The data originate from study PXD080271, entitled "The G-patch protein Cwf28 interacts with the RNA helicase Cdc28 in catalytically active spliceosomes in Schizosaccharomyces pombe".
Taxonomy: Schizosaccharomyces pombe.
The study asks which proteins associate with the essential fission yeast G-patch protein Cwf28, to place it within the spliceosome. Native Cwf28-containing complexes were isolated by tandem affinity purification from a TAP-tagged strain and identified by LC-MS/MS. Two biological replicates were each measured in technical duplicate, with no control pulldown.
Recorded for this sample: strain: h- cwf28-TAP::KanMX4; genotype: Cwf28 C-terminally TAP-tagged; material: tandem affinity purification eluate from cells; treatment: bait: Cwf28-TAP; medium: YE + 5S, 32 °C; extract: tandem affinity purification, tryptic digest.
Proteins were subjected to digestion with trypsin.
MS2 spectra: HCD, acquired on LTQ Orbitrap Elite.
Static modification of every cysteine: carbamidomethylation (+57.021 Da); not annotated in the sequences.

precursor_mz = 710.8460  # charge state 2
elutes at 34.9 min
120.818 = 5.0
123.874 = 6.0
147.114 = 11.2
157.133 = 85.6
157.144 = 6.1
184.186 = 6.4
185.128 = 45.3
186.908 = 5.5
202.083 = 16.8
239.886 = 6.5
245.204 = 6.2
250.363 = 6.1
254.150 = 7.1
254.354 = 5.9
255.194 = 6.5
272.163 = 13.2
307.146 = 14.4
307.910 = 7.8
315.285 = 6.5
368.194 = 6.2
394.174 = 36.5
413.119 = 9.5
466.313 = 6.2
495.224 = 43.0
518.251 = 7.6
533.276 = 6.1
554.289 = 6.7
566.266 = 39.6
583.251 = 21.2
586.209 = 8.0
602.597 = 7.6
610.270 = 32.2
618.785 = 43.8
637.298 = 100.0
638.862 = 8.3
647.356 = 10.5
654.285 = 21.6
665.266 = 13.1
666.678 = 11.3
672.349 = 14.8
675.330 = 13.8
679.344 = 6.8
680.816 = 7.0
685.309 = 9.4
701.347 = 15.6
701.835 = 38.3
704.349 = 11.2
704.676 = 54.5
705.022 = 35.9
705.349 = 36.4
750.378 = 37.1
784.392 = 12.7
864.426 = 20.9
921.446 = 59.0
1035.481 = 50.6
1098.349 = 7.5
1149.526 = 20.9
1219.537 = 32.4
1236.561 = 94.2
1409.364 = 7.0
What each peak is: y1 (147.11), y2 (307.15), y3 (394.17), y4 (495.22), y5 (566.27), y6 (637.30), y7 (750.38), y8 (864.43), y9 (921.45), y10 (1035.48), y10^2 (518.25), y11 (1149.53), y12 (1236.56), y12^2 (618.79), y13^2 (675.33), b2 (185.13), b3 (272.16), b8 (784.39), y12-17 (1219.54), y12-17^2 (610.27), b3-18 (254.15), b4-18 (368.19), b7-17 (654.29), a2 (157.13), prec-18^2 (701.84), internal SN (202.08)
Rank 1: AISNNGNIAATSCK
Chance of being right: 0.99
Mods: only the fixed ones
Protein's organism: Schizosaccharomyces pombe
Peptide ends: one end was not made by the enzyme